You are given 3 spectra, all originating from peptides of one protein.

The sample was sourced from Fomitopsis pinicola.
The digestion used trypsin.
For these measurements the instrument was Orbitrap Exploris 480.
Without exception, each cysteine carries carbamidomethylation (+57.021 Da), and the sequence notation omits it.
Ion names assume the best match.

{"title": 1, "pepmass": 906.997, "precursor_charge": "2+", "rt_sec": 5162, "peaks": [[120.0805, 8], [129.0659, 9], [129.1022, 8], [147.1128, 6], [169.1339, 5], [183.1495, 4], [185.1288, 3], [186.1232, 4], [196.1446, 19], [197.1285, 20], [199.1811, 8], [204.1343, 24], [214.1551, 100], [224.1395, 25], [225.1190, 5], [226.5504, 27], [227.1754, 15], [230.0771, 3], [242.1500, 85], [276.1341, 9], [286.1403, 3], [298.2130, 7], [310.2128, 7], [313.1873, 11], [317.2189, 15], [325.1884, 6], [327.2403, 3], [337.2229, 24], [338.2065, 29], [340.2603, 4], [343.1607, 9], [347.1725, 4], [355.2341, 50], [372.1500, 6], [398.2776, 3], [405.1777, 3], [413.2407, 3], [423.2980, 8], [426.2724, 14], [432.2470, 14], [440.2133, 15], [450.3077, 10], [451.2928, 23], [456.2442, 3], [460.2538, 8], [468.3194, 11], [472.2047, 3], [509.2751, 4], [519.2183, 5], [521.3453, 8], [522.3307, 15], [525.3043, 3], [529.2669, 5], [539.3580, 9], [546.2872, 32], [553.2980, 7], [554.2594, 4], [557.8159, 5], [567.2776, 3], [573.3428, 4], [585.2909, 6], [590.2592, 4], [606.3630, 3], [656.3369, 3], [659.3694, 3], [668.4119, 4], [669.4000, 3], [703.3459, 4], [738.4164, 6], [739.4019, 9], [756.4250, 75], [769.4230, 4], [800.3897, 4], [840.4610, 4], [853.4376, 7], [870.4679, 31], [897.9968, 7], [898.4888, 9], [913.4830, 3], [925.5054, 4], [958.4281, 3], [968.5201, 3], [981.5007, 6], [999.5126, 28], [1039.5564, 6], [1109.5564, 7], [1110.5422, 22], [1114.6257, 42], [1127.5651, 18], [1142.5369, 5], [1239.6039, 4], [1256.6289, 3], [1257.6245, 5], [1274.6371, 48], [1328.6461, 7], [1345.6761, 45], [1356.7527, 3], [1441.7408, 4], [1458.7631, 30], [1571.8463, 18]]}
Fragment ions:
ion	m/z
y1	147.11
y2	204.13
y3	317.22
y4	432.25
y5	546.29
y6	659.37
y7	756.43
y8	870.47
y9	999.51
y10	1127.57
y11	1274.64
y12	1345.68
y13	1458.76
y14	1571.85
b2	242.15
b3	355.23
b4	468.32
b5	539.36
y1-H2O	129.10
y2-H2O	186.12
y5-NH3	529.27
y7-H2O	738.42
y7-NH3	739.40
y8-NH3	853.44
y9-H2O	981.50
y10-H2O	1109.56
y10-NH3	1110.54
y11-H2O	1256.63
y11-NH3	1257.62
y12-NH3	1328.65
y13-NH3	1441.74
b2-H2O	224.14
b3-H2O	337.22
b3-NH3	338.21
b4-H2O	450.31
b4-NH3	451.29
b5-H2O	521.35
b5-NH3	522.33
b6-H2O	668.41
b6-NH3	669.40
b8-H2O	925.51
b9-H2O	1039.56
a2	214.16
a3	327.24
precursor-H2O++	898.00
precursor-NH3++	898.49
int. LA	185.13
int. II-CO	199.18
int. II	227.18
int. ND	230.08
int. FQ	276.13
int. ILA	298.21
int. NPI	325.19
int. IIL	340.26
int. AFQ	347.17
int. QEN	372.15
int. FQE	405.18
int. PIND	440.21
int. LAFQ	460.25
int. FQEN	519.22
int. PINDL	553.30
imm(F)	120.08
Proposed peptide: QIILAFQENPINDLGK
Conf.: 99%
Probably co-isolated: GDLGIEIPPSQVFLAQK, 2+, precursor 906.50. Ions: b3 286.14, b4 343.16, b5 456.24, b6 585.29, y5 606.36, y10 1114.63, y12 1356.75

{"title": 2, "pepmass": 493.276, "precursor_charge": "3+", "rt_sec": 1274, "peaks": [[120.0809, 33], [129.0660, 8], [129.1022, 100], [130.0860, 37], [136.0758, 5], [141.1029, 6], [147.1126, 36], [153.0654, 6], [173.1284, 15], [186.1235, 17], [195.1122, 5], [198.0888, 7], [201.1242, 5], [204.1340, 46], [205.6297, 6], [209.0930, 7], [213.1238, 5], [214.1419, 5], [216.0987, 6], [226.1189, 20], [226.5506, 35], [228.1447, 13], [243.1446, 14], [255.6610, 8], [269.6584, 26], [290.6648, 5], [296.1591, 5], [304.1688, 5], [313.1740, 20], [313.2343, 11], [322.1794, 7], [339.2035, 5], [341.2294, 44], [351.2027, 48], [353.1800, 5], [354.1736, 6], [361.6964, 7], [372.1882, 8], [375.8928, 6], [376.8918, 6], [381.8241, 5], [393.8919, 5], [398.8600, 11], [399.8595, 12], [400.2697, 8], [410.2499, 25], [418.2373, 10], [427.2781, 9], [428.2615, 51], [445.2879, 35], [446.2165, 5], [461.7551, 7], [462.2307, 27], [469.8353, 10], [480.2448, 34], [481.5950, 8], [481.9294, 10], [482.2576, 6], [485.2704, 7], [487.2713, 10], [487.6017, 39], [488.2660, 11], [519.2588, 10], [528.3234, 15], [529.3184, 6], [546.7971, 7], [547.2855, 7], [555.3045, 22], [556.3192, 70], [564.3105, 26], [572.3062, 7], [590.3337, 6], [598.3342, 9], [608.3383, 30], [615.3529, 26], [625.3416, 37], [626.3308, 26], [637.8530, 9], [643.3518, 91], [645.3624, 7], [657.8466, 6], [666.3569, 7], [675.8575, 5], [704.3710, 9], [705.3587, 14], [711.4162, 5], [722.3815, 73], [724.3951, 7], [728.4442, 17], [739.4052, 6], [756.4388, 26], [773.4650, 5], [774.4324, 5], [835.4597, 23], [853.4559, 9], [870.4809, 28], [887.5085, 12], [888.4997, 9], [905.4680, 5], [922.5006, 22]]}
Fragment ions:
ion	m/z
y1	147.11
y2	204.13
y3	351.20
y4	480.24
y5	608.34
y6	722.38
y6++	361.70
y7	835.46
y7++	418.24
y8	922.50
y8++	461.76
b2	228.14
b3	341.23
b4	428.26
b5	556.32
b6	643.35
b6++	322.18
b7	756.44
b8	870.48
b10++	564.31
b11++	637.85
b12++	666.36
y1-H2O	129.10
y1-NH3	130.09
y2-H2O	186.12
y4-H2O	462.23
y5-H2O	590.33
y5-NH3++	296.16
y6-H2O	704.37
y6-NH3	705.36
y6-NH3++	353.18
y8-NH3	905.47
b4-H2O	410.25
b4-H2O++	205.63
b5-H2O++	269.66
b6-H2O	625.34
b6-NH3	626.33
b6-H2O++	313.17
b7-NH3	739.41
b8-NH3	853.46
b10-H2O++	555.30
b12-NH3++	657.85
a3	313.23
a4	400.27
a5	528.32
a6	615.35
a7	728.44
precursor-H2O+++	487.27
precursor-NH3+++	487.60
int. LS-CO	173.13
int. SQ-H2O	198.09
int. LS	201.12
int. SQ	216.10
int. NK	243.14
int. NKE	372.19
int. LNKE	485.27
int. NKEF	519.26
imm(F)	120.08
Proposed peptide: RALSQSLNKEFGK
Conf.: 99%

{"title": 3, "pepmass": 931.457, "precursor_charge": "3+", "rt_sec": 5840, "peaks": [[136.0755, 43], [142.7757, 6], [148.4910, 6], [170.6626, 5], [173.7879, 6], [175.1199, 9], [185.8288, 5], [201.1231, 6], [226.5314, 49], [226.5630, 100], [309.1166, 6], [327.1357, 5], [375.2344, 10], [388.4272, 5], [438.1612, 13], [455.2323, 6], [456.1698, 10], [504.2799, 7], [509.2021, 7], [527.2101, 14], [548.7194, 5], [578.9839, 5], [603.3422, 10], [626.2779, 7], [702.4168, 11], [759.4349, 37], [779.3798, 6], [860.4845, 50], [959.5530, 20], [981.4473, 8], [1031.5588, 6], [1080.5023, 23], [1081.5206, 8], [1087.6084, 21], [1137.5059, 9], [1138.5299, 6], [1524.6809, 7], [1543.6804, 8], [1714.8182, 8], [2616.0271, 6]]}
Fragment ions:
ion	m/z
y1	175.12
y3	375.23
y4	504.28
y5	603.34
y6	702.42
y7	759.43
y8	860.48
y9	959.55
y11	1087.61
b4	327.14
b5	456.17
b6	527.21
b7	626.28
b10	981.45
b11	1080.50
b4-H2O	309.12
b5-H2O	438.16
b6-H2O	509.20
b15-H2O	1524.68
int. VT	201.12
imm(Y)	136.08
Proposed peptide: [-17.0265]-QGGTEAVAFHVPDYSYGAVTGVVESIR
Conf.: 99%

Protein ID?
NAD-binding protein (FOMPIDRAFT_1032157, S8F5J6, Fomitopsis schrenkii).

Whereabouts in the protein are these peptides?
QGGTEAVAFHVPDYSYGAVTGVVESIR (51-77), QIILAFQENPINDLGK (129-144), RALSQSLNKEFGK (174-186).

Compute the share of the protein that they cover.
56 of 256 amino acid residues (22%).